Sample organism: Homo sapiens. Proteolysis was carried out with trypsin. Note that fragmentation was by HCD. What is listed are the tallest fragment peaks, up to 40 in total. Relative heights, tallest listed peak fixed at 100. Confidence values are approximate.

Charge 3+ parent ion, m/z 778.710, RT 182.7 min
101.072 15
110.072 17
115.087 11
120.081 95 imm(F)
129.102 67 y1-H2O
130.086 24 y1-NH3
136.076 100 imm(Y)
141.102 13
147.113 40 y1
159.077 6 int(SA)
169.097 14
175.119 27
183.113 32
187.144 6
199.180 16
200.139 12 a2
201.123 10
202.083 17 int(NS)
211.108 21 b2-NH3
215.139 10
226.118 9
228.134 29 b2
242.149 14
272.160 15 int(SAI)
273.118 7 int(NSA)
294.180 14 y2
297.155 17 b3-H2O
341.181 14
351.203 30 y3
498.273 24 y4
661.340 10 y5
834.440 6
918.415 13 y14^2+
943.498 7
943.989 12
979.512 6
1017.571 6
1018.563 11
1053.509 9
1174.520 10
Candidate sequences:
#1 LNSAIIYDRDFSYN(deam)YFGFK (strong, 85%)
#2 LNSAIIYDRDFSYNYFGFK with an M+1 precursor (very weak, 5%)
Molecular formula: C111H152N24O32 | Bonds covered: 7 of 18 | Protein's organism: Homo sapiens | Observed mass: 2333.108 Da | Residues whose order the peaks leave open: L1-N2, S3-I5, I6-N14